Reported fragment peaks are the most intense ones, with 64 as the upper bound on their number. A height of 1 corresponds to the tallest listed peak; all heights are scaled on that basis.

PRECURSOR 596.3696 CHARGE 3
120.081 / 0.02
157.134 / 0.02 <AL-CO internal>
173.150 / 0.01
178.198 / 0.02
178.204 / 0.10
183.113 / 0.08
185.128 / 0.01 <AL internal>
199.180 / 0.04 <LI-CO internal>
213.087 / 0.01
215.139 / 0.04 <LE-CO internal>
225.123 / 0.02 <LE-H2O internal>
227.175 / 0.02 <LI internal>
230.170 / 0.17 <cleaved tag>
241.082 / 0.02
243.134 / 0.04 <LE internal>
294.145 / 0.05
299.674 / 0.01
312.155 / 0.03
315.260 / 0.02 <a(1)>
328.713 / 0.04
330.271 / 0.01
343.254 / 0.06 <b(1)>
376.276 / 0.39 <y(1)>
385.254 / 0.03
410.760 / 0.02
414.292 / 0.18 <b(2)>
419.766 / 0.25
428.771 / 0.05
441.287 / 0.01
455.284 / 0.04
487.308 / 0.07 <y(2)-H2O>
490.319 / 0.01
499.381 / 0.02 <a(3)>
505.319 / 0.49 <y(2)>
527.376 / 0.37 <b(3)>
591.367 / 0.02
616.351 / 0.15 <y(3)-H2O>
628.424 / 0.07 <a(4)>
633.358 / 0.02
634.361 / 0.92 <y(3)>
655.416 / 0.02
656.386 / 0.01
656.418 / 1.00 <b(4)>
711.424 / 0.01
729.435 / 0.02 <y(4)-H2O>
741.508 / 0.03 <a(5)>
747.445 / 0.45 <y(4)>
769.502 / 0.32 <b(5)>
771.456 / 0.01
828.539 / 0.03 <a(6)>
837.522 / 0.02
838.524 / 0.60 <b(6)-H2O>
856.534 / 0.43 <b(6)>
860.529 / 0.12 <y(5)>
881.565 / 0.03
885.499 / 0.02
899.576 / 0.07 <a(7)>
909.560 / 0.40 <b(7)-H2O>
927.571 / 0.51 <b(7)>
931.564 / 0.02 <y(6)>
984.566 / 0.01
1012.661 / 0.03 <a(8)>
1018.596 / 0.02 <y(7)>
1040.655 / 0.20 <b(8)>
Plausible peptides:
1) [+229.1629]-LALELSALIEEK[+229.1629] (prob. 99%)
Theoretical neutral mass: 1786.0857 Da
Mass error: +0.7 ppm
Matched intensity: 88%
Bonds covered: 11 of 11
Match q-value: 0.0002
Protein match: Melanoma inhibitory activity protein 2 (Mia2, Q91ZV0)
Neutral mass: 1786.087 Da

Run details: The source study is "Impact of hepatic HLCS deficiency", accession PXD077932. The biological material was derived from Mus musculus. Sample details: run type: fraction series; material: liver; genotype: Hlcs floxed; time: 24 h fasted; tmt mix: eGFP-injected control and iCre-injected Hlcs liver knockout; fraction: 10. Enzyme: trypsin. Instrument used: Orbitrap Fusion Lumos. Fragmentation used: HCD.